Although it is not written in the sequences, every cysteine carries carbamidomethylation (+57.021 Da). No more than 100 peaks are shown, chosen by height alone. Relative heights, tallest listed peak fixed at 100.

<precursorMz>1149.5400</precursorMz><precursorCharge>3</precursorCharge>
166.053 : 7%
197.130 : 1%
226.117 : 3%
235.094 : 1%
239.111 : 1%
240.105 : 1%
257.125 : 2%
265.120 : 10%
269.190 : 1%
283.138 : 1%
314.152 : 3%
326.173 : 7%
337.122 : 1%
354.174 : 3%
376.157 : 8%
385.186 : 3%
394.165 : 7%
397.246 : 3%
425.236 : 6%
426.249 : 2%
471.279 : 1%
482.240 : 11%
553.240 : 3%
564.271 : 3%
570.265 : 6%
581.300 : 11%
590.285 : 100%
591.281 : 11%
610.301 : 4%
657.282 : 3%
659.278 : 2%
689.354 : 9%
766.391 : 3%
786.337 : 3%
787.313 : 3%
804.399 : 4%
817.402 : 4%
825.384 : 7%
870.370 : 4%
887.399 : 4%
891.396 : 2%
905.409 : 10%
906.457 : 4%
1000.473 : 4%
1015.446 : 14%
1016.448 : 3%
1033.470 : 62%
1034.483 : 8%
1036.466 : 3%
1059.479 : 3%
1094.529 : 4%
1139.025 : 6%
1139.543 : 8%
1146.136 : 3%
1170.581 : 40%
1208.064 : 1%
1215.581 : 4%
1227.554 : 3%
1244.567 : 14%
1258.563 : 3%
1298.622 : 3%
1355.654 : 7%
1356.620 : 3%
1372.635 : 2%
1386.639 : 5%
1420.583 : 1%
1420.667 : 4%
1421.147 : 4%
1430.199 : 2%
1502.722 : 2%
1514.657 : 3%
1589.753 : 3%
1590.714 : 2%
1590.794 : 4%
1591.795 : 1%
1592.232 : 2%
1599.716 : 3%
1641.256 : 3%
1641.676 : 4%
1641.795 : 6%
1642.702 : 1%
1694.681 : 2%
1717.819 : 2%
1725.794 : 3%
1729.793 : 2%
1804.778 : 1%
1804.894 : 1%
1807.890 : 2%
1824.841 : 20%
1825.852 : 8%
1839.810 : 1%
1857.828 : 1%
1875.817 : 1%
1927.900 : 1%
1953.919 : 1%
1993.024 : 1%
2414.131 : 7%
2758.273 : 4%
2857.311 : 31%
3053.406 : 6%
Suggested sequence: QQQGQSFTQPQQQQSQSFGQPQQQVPVEVM[Oxidation]
Confidence: 99%
Modifications: oxidation on M30; Theoretical neutral mass: 3445.5957 Da; Precursor mass error: +0.7 ppm; Cleavages seen: 20 of 29; Measured neutral mass: 3445.598 Da; Cleavage: one end was not made by the enzyme; Residues whose order the peaks leave open: G4-Q5, F7-T8, P10-Q11, Q13-S15, P21-Q23, P26-V27
Labelled peaks:
166.05,y1
226.12,int(QP)
239.11,b2-H2O
257.13,b2
265.12,y2
283.14,int(GQP)
326.17,int(PVE)
354.17,int(QPQ)
376.16,y3-H2O
385.19,b3
394.17,y3
425.24,int(VPVE)
553.24,b5-NH3
570.27,b5
581.30,int(PQQQV)
590.29,y5
657.28,b6
689.35,y6
786.34,b7-H2O
817.40,y7
887.40,b8-H2O
905.41,b8
1015.45,b9-H2O
1016.45,b9-H2O M+1
1033.47,b9
1170.58,y10
1258.56,b11
1298.62,y11
1355.65,y12
1386.64,b12
1502.72,y13
1589.75,y14
1717.82,y15
1729.79,b15
1839.81,b16-H2O
1857.83,b16
2414.13,y21
2758.27,b24
2857.31,b25
3053.41,b27

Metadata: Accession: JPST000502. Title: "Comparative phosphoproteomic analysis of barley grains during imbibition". The sample was digested using trypsin. Instrument used: TripleTOF 5600.